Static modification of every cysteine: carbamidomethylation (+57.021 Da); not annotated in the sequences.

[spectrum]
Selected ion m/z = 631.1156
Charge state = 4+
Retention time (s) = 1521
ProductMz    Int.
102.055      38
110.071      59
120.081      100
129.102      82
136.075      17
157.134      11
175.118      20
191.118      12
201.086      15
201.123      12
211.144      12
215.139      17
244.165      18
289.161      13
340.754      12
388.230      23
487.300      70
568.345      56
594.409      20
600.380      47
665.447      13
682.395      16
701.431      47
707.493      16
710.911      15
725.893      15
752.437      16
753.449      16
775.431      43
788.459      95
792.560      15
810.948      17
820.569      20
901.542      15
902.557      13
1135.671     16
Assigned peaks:
175.118	y1 +R
289.161	y2 +N
594.409	b5
707.493	b6 +I
820.569	b7 +I
1135.671	b10 +AED
568.345	b10(2+)
102.055	Imm-E
Possible identities: {"RKPLVIIAEDVDGEALSTLVLNR": "90%"}
Modifications: none | Formula: C111H193N31O35 | Protein: 60 kDa heat shock protein, mitochondrial (HSPD1, P10809) | Residues: 268-290 | Species: Homo sapiens | Order not shown by the fragments: R1-V5, A8-D10, V11-L21

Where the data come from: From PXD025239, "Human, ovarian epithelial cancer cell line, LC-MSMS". Origin (species): Homo sapiens. Sample conditions: strain: HeyA8; material: cells; genotype: parental (endogenous ECM1); treatment: conditioned medium from ECM1a mutant cells; extract: anti-HA co-IP, membrane fraction. Peptides were produced with trypsin as the protease. Setup: Q Exactive, HCD.